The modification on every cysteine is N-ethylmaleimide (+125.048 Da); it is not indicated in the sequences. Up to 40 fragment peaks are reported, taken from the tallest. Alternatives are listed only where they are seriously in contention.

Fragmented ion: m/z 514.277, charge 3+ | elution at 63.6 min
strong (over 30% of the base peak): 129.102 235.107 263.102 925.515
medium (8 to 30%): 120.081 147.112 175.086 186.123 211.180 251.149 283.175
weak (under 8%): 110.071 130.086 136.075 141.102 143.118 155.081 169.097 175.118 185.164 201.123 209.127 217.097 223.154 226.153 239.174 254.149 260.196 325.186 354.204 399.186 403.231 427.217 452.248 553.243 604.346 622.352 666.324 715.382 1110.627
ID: DFAPGKPLNCIIK
Match confidence: 0.99
PTMs: only the fixed ones; Formula: C71H113N17O19S; Calculated mass: 1539.8119 Da; Backbone bonds with an ion: 7 of 12; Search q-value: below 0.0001; From protein: Aconitate hydratase, mitochondrial (Aco2, Q9ER34); Location: 731-743; Species: Rattus norvegicus; Measured neutral mass: 1539.809 Da; Residues whose order the peaks leave open: D1-F2, G5-K6, P7-L8, N9-I11
Peak identities: 235.107: a2, 129.102: y1-H2O, 263.102: b2, 925.515: y7, 120.081: F immonium, 186.123: internal GK, 283.175: internal PGK, 147.112: y1, 604.346: y10(2+), 130.086: y1-NH3, 666.324: internal PLNCI, 141.102: internal AP-CO, 553.243: internal PLNC, 325.186: internal PLN, 169.097: internal AP, 260.196: y2, 403.231: y10(3+), 155.081: internal PG, 1110.627: y9, 715.382: y5, 226.153: internal KP

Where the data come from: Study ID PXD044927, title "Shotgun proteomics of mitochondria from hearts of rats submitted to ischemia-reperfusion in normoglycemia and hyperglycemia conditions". This one is from Rattus norvegicus. The sample: material: cardiac mitochondria; treatment: ex vivo ischemia-reperfusion; medium: hyperglycemic Krebs-Henseleit buffer. The sample was digested using trypsin. Spectrometer: Q Exactive HF.